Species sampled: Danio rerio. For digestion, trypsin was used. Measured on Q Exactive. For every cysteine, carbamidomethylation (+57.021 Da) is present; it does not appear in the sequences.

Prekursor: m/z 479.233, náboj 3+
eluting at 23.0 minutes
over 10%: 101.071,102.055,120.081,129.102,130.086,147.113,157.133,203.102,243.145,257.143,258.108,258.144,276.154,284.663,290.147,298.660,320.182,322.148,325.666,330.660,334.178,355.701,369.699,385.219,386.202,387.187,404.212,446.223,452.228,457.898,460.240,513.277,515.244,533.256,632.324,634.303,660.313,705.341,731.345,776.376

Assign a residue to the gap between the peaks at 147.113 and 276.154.
Between the peaks lies a gap of 129.041, matching glutamate (E), for which the residue mass is 129.043.

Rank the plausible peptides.
IRDQM[Oxidation]AATEQEK
How sure: 0.99

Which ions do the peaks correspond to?
mz,ion
147.113,y1
276.154,y2
404.212,y3
533.256,y4
634.303,y5
705.341,y6
776.376,y7
385.219,b3
513.277,b4
257.143,b4^2
660.313,b5
330.660,b5^2
731.345,b6
129.102,y1-18
130.086,y1-17
258.144,y2-18
386.202,y3-18
387.187,y3-17
515.244,y4-18
322.148,b5-17^2
457.898,precursor-64^3
258.108,int. EQ
101.071,imm Q
102.055,imm E

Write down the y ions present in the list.
y1, y2, y3, y4, y5, y6 and y7.